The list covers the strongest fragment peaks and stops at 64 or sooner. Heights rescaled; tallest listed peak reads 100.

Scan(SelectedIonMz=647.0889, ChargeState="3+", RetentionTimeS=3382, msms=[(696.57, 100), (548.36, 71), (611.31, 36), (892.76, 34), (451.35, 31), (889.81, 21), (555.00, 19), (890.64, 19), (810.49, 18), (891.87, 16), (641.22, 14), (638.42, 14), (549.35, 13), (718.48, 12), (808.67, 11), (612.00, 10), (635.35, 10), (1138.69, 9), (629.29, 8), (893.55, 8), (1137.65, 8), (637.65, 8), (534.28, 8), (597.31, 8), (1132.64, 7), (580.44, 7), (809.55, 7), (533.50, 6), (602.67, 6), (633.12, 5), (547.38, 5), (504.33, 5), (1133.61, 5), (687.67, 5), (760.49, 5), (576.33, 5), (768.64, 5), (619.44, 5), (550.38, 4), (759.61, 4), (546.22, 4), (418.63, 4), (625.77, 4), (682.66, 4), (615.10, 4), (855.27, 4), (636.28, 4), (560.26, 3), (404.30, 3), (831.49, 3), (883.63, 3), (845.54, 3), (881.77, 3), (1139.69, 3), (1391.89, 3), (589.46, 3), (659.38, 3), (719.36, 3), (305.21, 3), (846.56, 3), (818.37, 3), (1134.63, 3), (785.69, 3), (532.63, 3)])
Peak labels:
451.35 y1
548.36 y2
718.48 y4
831.49 y5
768.64 y9(2+)
404.30 b1
504.33 b4(2+)
555.00 b5(2+)
611.31 b6(2+)
1391.89 b8
696.57 b8(2+)
629.29 y3-H2O
808.67 a2
641.22 prec-H2O(3+)
549.35 y2 13C
719.36 y4 13C
Likeliest peptide: [TMTpro]-VK[TMTpro]GNTIAVPK[TMTpro]
Conf.: 99%
Alternative assignments: -
Modified residues: a TMTpro tag on the N-terminus, a TMTpro tag on K2 and a TMTpro tag on K10
Intensity explained: 50%
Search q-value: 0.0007
Protein match: Armadillo repeat-containing X-linked protein 4 (ARMCX4, Q5H9R4)
Residues: 1008-1017
Organism: Homo sapiens
Residues the ladder does not order: K2-N4, A7-V8

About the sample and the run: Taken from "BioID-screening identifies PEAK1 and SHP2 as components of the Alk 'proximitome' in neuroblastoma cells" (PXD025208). The specimen is from Homo sapiens. Experimental condition: strain: neuroblastoma cell line expressing inducible ALK-BirA*; material: cells; extract: streptavidin pull-down of biotinylated proteins. Proteins were subjected to digestion with trypsin. MS/MS on Orbitrap Fusion Lumos, fragmentation by CID. Fragment masses are of low resolution, good to about 0.5 m/z.